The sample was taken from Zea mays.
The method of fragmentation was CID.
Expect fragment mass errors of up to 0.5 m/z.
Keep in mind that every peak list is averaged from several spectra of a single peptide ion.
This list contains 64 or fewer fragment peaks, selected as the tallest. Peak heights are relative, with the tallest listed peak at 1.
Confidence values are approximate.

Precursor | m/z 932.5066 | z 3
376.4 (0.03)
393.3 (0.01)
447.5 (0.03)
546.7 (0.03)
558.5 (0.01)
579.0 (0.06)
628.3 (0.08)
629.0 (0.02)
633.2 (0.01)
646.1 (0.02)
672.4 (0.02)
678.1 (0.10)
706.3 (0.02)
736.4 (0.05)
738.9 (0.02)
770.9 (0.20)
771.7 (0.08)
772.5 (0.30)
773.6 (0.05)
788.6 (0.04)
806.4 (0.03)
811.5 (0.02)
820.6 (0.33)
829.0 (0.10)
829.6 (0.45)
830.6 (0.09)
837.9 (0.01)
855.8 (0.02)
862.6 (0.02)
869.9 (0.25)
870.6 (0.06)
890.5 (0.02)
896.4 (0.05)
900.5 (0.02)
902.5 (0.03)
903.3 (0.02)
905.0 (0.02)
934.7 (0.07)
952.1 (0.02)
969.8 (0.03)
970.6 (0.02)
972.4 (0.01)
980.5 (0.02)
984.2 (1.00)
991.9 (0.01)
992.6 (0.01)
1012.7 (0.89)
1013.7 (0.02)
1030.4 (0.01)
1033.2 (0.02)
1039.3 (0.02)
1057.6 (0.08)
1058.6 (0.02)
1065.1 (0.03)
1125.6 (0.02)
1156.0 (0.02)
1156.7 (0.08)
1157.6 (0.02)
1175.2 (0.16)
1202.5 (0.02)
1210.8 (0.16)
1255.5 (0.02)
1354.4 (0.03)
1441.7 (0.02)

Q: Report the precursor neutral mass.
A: Using (m/z − 1.00728) × 3, the mass is 2794.498 Da.

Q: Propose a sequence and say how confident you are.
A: [+229.1629]-YPM[+15.9949]VPGHEVVGEVVEVGPEVAK[+229.1629] (confidence 0.99)

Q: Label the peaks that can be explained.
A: y1 376.4, y2 447.5, y3 546.7, b10²⁺ 678.1, b4 736.4, b12²⁺ or y13²⁺ 770.9, y5 772.5, y5 isotope 773.6, y14²⁺ or b13²⁺ 820.6, y6 829.6, y6 isotope 830.6, b14²⁺ 869.9, b6 890.5, b15²⁺ 934.7, b16²⁺ 984.2, b17²⁺ 1012.7, y8 1057.6, y8 isotope 1058.6, y9 or b8 1156.7, b20²⁺ 1175.2, b21²⁺ 1210.8